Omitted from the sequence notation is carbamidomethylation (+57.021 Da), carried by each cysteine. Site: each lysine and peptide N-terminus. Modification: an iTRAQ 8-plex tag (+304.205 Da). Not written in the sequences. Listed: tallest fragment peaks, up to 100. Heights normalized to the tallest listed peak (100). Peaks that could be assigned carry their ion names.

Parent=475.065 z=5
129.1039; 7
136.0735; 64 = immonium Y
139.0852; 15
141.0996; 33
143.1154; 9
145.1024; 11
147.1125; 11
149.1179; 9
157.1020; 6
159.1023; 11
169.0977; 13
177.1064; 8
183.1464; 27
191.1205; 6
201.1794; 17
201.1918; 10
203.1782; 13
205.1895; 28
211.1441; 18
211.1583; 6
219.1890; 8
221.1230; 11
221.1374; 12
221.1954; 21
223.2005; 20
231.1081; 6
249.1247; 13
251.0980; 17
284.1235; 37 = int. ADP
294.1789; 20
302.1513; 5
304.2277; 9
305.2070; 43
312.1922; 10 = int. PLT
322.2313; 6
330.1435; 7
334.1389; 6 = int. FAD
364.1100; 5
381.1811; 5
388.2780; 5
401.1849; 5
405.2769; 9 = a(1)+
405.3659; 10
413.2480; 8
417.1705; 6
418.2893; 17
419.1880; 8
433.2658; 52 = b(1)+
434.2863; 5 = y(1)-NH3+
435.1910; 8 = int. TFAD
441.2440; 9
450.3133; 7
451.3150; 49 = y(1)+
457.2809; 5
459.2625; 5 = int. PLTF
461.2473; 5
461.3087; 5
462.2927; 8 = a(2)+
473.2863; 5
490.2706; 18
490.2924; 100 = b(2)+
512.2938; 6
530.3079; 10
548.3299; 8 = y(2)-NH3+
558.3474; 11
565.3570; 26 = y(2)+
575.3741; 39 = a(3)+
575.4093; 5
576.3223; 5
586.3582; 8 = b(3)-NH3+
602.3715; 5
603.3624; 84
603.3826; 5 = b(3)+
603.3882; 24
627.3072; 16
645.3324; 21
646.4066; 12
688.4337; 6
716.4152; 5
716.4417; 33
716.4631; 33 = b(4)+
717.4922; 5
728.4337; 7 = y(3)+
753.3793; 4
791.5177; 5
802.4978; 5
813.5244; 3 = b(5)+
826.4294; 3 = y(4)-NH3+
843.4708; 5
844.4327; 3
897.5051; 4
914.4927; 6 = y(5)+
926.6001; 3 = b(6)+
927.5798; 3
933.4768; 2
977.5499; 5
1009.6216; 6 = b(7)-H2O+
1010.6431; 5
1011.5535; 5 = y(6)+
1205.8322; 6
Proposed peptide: QGLLPLTFADPADYNK
Est. probability: 0.99
Runners-up: nothing close
PTMs: only the fixed ones | Chemical formula: C95[13C]14H171N25[15N]2O31 | Calculated monoisotopic mass: 2370.3045 Da | Matched intensity: 37% | Bond coverage: 11 of 15 | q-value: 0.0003 | Protein: Aconitate hydratase, mitochondrial (ACO2, A0ABI8ADN6) | Residues: 709-724 | Order taken from the database: T7-D10, A12-D13

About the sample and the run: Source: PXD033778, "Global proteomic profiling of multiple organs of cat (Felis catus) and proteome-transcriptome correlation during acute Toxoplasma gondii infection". Sample organism: Felis catus. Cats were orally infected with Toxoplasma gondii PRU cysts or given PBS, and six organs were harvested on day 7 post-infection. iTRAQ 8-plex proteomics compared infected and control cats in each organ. Sample details: time: 7 days post-infection. Digestion was done with trypsin. Mass spectrometer used: TripleTOF 5600.